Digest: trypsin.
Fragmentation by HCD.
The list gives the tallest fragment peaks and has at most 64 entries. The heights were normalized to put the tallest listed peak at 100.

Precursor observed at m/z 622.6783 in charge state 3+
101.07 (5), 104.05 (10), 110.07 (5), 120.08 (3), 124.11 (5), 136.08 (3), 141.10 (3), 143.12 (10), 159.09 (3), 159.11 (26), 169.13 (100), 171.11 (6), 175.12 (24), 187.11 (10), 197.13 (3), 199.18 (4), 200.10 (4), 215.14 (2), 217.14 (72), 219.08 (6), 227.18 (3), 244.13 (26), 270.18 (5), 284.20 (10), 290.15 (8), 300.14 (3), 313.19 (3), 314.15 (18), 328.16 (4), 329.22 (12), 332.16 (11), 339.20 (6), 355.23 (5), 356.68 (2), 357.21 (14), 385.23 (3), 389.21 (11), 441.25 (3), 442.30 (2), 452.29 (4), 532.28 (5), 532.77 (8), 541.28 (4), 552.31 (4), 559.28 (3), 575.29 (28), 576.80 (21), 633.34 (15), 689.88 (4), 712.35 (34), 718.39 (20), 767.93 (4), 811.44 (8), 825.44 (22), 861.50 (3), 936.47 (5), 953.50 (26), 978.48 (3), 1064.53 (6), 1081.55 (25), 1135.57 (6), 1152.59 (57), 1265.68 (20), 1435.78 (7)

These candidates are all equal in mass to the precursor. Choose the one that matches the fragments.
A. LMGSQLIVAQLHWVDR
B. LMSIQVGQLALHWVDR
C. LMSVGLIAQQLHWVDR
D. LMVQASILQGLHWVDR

The answer is C. Matched b and y fragment ions: 9 for A, 10 for B, 20 for C and 8 for D.

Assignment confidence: good
Peak labels: immonium Q 101.07, immonium M 104.05, immonium H 110.07, int. GL-CO 143.12, immonium W 159.09, int. SV-CO 159.11, int. GL 171.11, y1 175.12, int. SV 187.11, int. LI-CO 199.18, int. AQ 200.10, a2 217.14, int. MS 219.08, int. LI 227.18, int. SVG 244.13, int. VGL 270.18, int. GLI 284.20, y2 290.15, int. IAQ 313.19, b3-H2O 314.15, int. AQQ 328.16, b3 332.16, int. GLIA 355.23, y5++ 356.68, int. SVGL 357.21, y3 389.21, int. IAQQ 441.25, y8-H2O++ 532.28, y8-NH3++ 532.77, y8++ 541.28, y4 575.29, y9++ 576.80, y10++ 633.34, y11++ 689.88, y5 712.35, y12++ 718.39, y13++ 767.93, y14++ 811.44, y6 825.44, y7-NH3 936.47, y7 953.50, y8-NH3 1064.53, y8 1081.55, y9-NH3 1135.57, y9 1152.59, y10 1265.68, y12 1435.78